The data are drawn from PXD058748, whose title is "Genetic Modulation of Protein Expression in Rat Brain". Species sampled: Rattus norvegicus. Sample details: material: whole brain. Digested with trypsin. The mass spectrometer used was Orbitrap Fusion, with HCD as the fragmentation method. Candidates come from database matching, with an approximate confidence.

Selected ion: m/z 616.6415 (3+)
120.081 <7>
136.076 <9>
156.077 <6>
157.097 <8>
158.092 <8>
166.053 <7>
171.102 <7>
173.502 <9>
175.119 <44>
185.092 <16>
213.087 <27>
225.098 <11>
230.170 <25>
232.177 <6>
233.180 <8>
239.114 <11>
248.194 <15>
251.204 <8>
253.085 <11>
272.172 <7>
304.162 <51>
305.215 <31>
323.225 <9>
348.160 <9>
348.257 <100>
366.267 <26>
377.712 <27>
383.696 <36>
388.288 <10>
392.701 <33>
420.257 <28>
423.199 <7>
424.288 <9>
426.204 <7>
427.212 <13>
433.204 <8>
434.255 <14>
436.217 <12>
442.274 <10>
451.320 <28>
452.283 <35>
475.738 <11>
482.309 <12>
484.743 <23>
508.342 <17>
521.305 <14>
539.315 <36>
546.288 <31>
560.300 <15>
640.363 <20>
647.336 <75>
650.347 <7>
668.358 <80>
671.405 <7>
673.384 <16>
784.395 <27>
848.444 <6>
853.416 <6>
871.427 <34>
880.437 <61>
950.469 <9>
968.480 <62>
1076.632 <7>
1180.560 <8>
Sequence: (+304.21)-FSEPDPSHTLEER
P(correct): 0.99
Mods: a TMTpro tag on the N-terminus
Chemical formula: C74[13C]7H123N19[15N]2O28
Calculated mass: 1846.9022 Da
Precursor mass error: +0.3 ppm
Share of listed intensity explained: 65%
Bond coverage: 11 of 12
Taxon: Rattus norvegicus
Neutral mass: 1846.903 Da
Residues the ladder does not order: P4-D5
Peak labels: 175.119: y1; 304.162: y2; 433.204: y3; 546.288: y4; 647.336: y5; 784.395: y6; 392.701: y6++; 871.427: y7; 436.217: y7++; 968.480: y8; 484.743: y8++; 1180.560: y10; 452.283: b1; 539.315: b2; 668.358: b3; 880.437: b5; 158.092: y1-NH3; 383.696: y6-H2O++; 853.416: y7-H2O; 427.212: y7-H2O++; 950.469: y8-H2O; 475.738: y8-H2O++; 521.305: b2-H2O; 650.347: b3-H2O; 424.288: a1; 640.363: a3; 157.097: int. PS-CO; 185.092: int. PS; 213.087: int. PD; 225.098: int. SH; 239.114: int. HT; 423.199: int. PSHT; 120.081: immonium F; 305.215: intact tag